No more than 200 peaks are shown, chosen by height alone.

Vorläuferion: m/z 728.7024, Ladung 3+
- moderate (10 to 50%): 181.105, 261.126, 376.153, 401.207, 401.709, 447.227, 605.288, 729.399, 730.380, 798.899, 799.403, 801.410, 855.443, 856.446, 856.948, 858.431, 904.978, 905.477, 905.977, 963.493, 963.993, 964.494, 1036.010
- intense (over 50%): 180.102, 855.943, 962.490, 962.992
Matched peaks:
y5 605.288
y7 801.410
y7^2+ 401.207
y8 858.431
y15^2+ 798.899
y16^2+ 855.443
y17^2+ 904.978
y18^2+ 962.490
y19^2+ 1036.010
b2 261.126
b3 376.153
y15^2+ M+1 799.403
y16^2+ M+1 855.943
y16^2+ M+2 856.446
y16^2+ M+3 856.948
y17^2+ M+1 905.477
y17^2+ M+2 905.977
y18^2+ M+1 962.992
y18^2+ M+2 963.493
y18^2+ M+3 963.993
Best candidate: IM(ox)DVLGRPIDEAGPVATEER
Reliability: 0.90
Modified residues: oxidation on M2
Formula: C92H154N26O33S
Monoisotopic mass: 2183.0892 Da
Precursor mass error: -1.8 ppm
Intensity explained: 78%
Bonds covered: 8 of 19
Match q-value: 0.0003
Neutral mass: 2183.085 Da
Residues whose order the peaks leave open: G6-A12, P14-V15, A16-R20

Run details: The sample: material: biological traces on historical clothing; extract: SDS-PAGE single band, trypsin digest. Digestion: trypsin. The experiment used Orbitrap Astral as its mass spectrometer.